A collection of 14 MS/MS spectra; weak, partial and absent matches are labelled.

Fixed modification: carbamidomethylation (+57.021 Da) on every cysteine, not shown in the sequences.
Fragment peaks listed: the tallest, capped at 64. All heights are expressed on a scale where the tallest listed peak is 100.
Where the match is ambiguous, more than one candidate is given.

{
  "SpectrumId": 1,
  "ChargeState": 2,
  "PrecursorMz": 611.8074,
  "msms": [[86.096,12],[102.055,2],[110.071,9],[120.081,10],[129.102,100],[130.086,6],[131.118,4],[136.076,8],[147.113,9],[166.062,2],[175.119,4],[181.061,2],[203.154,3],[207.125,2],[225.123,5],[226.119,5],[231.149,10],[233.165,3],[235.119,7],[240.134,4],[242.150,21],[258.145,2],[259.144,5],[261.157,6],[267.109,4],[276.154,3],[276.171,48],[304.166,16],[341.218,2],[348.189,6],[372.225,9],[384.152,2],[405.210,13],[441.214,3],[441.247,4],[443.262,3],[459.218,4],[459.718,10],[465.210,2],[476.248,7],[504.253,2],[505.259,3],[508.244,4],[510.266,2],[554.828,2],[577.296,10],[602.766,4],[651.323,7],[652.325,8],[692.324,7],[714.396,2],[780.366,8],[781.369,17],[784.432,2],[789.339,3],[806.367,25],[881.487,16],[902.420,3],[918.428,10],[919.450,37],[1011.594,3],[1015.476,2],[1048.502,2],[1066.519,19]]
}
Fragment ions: none
Candidates, best first: unidentified

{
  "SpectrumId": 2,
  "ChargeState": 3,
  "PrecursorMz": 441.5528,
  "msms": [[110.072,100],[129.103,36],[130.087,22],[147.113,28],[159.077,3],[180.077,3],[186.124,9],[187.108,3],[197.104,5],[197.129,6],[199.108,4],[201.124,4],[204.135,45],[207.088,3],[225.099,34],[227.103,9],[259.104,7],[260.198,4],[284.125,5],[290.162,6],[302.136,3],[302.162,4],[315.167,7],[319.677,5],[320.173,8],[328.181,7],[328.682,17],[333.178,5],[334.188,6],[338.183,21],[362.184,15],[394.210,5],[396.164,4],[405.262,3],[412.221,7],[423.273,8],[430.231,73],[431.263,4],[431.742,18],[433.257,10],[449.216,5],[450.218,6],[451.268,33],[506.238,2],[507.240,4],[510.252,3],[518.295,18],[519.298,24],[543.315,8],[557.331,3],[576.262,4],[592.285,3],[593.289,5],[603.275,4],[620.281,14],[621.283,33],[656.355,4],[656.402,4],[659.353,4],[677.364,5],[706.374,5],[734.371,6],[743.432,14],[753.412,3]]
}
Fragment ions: none
Candidates, best first: not identified

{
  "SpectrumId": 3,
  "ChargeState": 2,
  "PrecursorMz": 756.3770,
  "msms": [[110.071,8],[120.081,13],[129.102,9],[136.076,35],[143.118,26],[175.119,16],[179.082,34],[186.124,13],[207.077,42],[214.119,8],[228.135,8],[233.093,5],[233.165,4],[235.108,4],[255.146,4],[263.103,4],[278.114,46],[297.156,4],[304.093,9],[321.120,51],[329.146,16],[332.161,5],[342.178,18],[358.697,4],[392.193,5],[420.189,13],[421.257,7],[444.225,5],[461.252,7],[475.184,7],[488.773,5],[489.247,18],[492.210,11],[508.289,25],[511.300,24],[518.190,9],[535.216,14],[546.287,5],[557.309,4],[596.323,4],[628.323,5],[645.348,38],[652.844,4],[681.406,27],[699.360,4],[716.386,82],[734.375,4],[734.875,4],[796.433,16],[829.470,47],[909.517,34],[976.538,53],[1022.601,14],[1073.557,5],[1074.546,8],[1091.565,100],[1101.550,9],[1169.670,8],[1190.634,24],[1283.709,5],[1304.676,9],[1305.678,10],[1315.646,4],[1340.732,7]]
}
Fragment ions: imm H 110.071, imm F 120.081, imm Y 136.076, y1 175.119, int(SF) 235.108, int(DF) 263.103, y6++ 358.697, y3 421.257, y8++ 488.773, y4 508.289, y9++ 546.287, y5-NH3 628.323, y5 645.348, y6-NH3 699.360, y6 716.386, y7 829.470, y8 976.538, y9-H2O 1073.557, y9-NH3 1074.546, y9 1091.565, y10 1190.634
Candidates, best first:
1) [Acetyl]-YN[Deamidated]VDFIAHSFVR selected as M+1	fairly high, 90%
Elemental formula: C71H99N17O20 | Residues the ladder does not order: Y1-N2, F10-V11

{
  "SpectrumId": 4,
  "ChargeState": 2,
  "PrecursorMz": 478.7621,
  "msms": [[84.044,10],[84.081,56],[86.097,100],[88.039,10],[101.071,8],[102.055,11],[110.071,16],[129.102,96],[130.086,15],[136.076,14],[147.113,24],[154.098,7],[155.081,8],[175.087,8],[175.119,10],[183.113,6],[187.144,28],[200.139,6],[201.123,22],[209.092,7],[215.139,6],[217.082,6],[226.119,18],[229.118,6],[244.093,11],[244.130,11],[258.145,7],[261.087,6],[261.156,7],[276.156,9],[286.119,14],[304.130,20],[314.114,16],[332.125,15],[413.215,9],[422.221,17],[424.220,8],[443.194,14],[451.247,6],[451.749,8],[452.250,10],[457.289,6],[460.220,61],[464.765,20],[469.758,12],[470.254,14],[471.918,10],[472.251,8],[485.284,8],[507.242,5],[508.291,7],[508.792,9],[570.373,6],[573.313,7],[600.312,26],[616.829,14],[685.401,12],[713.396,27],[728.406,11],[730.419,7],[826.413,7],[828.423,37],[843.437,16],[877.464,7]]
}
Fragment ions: none
Candidates, best first: no reliable match

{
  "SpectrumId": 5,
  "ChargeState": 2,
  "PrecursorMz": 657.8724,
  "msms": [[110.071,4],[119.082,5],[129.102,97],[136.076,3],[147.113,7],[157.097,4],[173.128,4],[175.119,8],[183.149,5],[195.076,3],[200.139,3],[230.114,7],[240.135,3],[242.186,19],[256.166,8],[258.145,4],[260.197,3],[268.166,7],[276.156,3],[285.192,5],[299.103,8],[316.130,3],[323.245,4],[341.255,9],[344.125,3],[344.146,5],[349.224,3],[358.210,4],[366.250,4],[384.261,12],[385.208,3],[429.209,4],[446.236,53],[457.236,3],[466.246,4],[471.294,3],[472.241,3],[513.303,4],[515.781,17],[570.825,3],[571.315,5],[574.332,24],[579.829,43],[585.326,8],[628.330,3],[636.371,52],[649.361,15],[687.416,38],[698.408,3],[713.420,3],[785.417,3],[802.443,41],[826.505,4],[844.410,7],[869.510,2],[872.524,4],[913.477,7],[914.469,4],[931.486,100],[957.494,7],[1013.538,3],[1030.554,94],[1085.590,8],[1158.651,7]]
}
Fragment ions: y1 175.119, int(LK) 242.186, int(VED) 344.146, y4-NH3 429.209, y4 446.236, int(VEDL) 457.236, y8++ 466.246, int(KVED) 472.241, y9++ 515.781, y10-H2O++ 570.825, y10-NH3++ 571.315, y5 574.332, y10++ 579.829, y6 687.416, y7-NH3 785.417, y7 802.443, y8-H2O 913.477, y8-H2O isotope 914.469, y8 931.486, y9-NH3 1013.538, y9 1030.554, y10 1158.651
Candidates, best first:
1) [Acetyl]-IKVEDLKPSSR selected as M+1	fairly high, 90%
Elemental formula: C57H100N16O19 | Residues the ladder does not order: P8-S10

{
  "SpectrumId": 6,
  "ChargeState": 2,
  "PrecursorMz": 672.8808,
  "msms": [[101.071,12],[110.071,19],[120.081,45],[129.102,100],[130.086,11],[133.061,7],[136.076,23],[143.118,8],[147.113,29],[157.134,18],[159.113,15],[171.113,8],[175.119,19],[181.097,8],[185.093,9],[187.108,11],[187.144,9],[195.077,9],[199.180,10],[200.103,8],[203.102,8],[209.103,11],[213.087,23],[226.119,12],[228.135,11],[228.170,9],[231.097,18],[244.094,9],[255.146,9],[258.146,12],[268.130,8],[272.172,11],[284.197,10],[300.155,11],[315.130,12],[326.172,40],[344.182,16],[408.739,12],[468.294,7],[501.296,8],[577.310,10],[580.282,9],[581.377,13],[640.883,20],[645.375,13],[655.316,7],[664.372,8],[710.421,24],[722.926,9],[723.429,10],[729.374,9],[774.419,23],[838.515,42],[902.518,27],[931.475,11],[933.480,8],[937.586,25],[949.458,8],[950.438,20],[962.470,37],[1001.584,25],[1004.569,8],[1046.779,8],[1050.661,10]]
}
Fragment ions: y1 175.119, a2 203.102, b2-H2O 213.087, b2 231.097, y2-NH3 255.146, y2 272.172, b3-H2O 326.172, b3 344.182, y4-CH4SO 468.294, y8++ 501.296, b10-NH3++ 577.310, y5-CH4SO 581.377, prec-CH4SO++ 640.883, y5 645.375, prec-NH3++ 664.372, y6-CH4SO 710.421, y6 774.419, y7-CH4SO 838.515, y7 902.518, y8-CH4SO 937.586, y8 1001.584, y9-CH4SO 1050.661
Candidates, best first:
1) ETIVKEIM[Oxidation]IPR	high, 99%
Elemental formula: C59H105N15O18S | Residues the ladder does not order: E1-T2, I7-I9

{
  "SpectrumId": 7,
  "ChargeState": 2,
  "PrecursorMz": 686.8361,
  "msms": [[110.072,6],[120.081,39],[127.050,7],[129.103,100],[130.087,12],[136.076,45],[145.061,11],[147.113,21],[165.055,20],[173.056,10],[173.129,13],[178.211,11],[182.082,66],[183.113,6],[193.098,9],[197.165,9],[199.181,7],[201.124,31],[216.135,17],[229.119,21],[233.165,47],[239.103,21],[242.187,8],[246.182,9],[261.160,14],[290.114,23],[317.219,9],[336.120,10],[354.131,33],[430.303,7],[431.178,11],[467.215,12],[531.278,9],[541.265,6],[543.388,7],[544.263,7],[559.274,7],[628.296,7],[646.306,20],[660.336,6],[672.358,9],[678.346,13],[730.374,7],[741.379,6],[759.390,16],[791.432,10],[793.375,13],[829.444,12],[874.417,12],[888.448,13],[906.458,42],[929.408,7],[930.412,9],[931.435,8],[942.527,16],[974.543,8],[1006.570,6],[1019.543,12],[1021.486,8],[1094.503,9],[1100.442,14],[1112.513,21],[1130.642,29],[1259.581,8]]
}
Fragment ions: imm F 120.081, imm Y 136.076, int(N[Deamidated]G-CO) 145.061, int(N[Deamidated]G) 173.056, y1 182.082, int(DL-CO) 201.124, int(SK) 216.135, int(DL) 229.119, a2 233.165, y2 239.103, b2 261.160, y3-H2O 336.120, y3 354.131, int(SDLD) 431.178, y4 467.215, b10-NH3++ 559.274, b6-H2O 660.336, b6 678.346, b7 791.432, b8-H2O 888.448, b8 906.458, b9 1019.543, y10-H2O 1094.503, y10 1112.513, y11 1259.581
Candidates, best first:
1) IFSKSDLDLN[Deamidated]GY	high, 99%
Elemental formula: C62H93N13O22 | Residues the ladder does not order: S3-D6

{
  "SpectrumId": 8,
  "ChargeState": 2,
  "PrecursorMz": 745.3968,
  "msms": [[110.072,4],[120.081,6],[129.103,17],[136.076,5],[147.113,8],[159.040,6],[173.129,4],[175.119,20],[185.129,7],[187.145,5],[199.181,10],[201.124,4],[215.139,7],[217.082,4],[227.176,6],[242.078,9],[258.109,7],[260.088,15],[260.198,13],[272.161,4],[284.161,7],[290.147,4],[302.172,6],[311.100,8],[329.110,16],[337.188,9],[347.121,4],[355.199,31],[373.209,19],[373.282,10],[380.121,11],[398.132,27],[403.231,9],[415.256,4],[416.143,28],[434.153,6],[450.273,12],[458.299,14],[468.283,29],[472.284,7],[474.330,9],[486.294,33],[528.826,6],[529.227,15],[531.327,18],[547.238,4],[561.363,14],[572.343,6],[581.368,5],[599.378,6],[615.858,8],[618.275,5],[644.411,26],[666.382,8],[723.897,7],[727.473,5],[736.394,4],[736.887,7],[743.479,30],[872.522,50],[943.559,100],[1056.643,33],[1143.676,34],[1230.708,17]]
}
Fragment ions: int(SL-CO) 173.129, y1 175.119, int(LA) 185.129, int(SL) 201.124, int(SLA) 272.161, y2 290.147, y3 403.231, y8++ 472.284, y9++ 528.826, y4 531.327, y10++ 572.343, y11++ 615.858, y5 644.411, y12++ 666.382, prec-NH3++ 736.394, prec-NH3++ isotope 736.887, y6 743.479, y7 872.522, y8 943.559, y9 1056.643, y10 1143.676, y11 1230.708
Candidates, best first:
1) [Acetyl]-DTSSLAEVIKLDR selected as M+1	high, 99%
Elemental formula: C63H109N17O24 | Residues the ladder does not order: none

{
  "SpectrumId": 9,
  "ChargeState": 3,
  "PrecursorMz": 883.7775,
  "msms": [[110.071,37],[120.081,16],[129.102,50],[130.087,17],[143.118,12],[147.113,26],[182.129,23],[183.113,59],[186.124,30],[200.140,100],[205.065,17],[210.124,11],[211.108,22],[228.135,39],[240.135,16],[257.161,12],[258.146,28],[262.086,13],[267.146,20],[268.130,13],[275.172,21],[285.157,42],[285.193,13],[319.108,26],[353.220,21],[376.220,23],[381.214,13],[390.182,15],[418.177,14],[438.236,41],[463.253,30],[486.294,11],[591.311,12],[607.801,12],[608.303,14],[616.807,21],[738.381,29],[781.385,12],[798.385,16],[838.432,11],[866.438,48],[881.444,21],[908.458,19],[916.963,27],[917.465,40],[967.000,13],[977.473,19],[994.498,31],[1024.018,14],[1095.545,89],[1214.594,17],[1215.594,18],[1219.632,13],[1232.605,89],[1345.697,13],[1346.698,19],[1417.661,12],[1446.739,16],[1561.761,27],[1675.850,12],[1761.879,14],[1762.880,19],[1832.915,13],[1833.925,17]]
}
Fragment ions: imm H 110.071, imm F 120.081, y1-H2O 129.102, y1-NH3 130.087, y1 147.113, a2 200.140, int(GM[Oxidation]) 205.065, b2-H2O 210.124, b2-NH3 211.108, b2 228.135, a3 257.161, y2-NH3 258.146, int(M[Oxidation]N) 262.086, b3-H2O 267.146, b3-NH3 268.130, y2 275.172, b3 285.157, int(GM[Oxidation]N) 319.108, y3 376.220, b4-NH3 381.214, int(GM[Oxidation]NV) 418.177, b5-NH3 438.236, y4 463.253, y5 591.311, y11-H2O++ 607.801, y11-H2O++ isotope 608.303, y11++ 616.807, y6 738.381, y14++ 781.385, b8-NH3 798.385, y8 866.438, y16++ 881.444, y17-NH3++ 908.458, y17++ 916.963, y17++ isotope 917.465, y9-NH3 977.473, y9 994.498, y10 1095.545, y11-H2O 1214.594, y11-H2O isotope 1215.594, y11 1232.605, y12 1345.697, y12 isotope 1346.698, y13 1446.739, y14 1561.761, y16 1761.879, y16 isotope 1762.880, y17 1832.915, y17 isotope 1833.925
Candidates, best first:
1) QVGLGM[Oxidation]NVASIDTIHTQGAFQSTQK selected as M+2	medium, 80%
2) QVGLGM[Oxidation]N[Deamidated]VASIDTIHTQGAFQSTQK selected as M+1	very low, 20%

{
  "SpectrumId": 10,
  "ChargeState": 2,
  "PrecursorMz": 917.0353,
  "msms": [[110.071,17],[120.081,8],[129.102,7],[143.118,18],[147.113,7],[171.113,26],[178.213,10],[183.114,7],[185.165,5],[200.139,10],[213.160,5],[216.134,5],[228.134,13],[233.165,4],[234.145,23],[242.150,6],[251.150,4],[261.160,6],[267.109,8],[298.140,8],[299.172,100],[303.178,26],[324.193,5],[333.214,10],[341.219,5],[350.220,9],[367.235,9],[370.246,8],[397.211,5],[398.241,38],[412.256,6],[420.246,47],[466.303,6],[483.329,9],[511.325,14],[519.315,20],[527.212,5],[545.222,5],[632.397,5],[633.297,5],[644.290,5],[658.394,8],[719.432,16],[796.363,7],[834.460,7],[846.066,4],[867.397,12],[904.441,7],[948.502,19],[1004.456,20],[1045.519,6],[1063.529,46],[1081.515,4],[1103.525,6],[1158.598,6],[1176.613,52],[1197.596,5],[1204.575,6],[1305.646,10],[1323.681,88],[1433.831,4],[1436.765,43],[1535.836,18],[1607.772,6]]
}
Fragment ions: none
Candidates, best first: no confident match

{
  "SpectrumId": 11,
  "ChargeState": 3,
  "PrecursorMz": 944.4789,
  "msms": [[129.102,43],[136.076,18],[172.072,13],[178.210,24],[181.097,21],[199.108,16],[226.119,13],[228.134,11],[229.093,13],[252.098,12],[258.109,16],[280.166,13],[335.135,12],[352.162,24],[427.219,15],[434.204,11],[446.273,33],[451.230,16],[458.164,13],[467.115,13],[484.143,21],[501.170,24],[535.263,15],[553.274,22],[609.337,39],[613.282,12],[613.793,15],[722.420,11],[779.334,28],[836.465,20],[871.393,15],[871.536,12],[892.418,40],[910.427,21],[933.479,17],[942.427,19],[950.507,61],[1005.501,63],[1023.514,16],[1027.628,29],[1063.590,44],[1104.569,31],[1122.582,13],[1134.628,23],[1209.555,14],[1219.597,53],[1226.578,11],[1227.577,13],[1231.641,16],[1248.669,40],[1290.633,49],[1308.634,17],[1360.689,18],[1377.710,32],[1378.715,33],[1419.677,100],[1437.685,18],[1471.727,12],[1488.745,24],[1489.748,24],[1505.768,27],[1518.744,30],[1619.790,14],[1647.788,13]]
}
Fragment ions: none
Candidates, best first: unknown

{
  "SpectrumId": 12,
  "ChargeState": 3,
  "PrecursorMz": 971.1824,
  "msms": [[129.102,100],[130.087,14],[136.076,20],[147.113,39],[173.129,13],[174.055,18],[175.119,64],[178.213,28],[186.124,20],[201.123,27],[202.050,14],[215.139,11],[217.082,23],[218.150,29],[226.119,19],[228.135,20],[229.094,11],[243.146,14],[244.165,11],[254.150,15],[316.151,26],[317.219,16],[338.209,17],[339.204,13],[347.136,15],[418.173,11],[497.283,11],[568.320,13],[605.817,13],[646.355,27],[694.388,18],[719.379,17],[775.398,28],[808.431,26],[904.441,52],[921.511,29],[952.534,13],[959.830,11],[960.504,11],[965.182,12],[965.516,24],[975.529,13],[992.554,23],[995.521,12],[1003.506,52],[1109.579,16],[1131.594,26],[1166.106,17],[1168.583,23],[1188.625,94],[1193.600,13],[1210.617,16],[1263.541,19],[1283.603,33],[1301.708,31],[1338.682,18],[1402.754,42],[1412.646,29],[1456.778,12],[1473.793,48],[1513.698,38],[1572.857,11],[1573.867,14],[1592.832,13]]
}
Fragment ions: none
Candidates, best first: unidentified

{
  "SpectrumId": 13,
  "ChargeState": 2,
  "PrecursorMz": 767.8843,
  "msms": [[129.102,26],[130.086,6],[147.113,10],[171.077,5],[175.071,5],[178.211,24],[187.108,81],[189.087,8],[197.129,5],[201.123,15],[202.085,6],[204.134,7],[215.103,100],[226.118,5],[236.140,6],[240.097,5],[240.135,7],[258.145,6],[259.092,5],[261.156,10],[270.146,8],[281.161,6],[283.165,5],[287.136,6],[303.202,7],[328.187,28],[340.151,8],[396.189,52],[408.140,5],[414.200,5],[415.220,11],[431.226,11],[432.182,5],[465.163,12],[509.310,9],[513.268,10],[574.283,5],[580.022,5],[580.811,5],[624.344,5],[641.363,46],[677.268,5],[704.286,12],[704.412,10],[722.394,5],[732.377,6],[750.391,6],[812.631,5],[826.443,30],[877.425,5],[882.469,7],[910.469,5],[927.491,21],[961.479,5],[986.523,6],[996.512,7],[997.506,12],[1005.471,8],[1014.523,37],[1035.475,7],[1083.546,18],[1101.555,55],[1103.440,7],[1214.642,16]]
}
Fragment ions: none
Candidates, best first: unknown

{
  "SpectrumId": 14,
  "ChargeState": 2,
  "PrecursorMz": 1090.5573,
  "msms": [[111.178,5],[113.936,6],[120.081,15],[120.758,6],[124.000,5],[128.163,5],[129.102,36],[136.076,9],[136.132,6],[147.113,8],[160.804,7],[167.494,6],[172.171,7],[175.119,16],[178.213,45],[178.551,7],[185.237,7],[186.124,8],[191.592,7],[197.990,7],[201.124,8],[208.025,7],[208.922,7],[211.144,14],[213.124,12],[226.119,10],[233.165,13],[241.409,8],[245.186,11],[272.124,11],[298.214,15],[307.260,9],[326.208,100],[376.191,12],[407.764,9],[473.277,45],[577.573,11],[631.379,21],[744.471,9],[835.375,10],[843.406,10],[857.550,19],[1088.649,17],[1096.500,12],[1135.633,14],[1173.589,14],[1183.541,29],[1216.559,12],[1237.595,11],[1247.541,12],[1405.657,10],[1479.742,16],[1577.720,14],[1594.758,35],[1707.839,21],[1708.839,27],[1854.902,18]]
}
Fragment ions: none
Candidates, best first: unassigned

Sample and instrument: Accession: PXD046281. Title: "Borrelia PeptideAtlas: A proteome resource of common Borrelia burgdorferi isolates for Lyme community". Material from Borreliella burgdorferi was analysed. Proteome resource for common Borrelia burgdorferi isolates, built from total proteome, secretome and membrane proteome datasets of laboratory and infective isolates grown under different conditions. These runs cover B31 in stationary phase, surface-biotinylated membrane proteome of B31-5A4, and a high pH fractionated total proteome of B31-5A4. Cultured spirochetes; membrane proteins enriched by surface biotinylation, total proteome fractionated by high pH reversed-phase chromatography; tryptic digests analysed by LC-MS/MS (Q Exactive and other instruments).